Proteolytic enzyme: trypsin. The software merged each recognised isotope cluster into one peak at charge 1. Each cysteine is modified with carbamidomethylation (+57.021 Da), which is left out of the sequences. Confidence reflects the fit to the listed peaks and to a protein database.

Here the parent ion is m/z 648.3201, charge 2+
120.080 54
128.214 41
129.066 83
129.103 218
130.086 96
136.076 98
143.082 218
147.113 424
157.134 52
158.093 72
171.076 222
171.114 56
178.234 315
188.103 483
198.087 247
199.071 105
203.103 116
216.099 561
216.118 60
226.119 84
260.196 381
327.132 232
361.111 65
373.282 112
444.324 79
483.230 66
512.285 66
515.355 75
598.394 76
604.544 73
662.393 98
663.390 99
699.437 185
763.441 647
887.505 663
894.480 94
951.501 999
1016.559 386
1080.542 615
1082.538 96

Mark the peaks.
147.11 is y1 +K, 260.20 is y2 +L, 373.28 is y3 +L, 515.36 is y5 +AA, 662.39 is y6 +M[Oxidation], 763.44 is y7 +T, 894.48 is y8 +M, 951.50 is y9 +G, 1080.54 is y10 +E, 216.10 is b2 +NT, 129.10 is y1-H2O, 130.09 is y1-NH3, 598.39 is y6-CH4SO, 699.44 is y7-CH4SO, 887.51 is y9-CH4SO, 198.09 is b2-H2O, 199.07 is b2-NH3, 327.13 is b3-H2O, 188.10 is a2, 143.08 is int AA

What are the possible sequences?
NTEGMTM[Oxidation]AALLK [firm]

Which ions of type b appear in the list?
b2.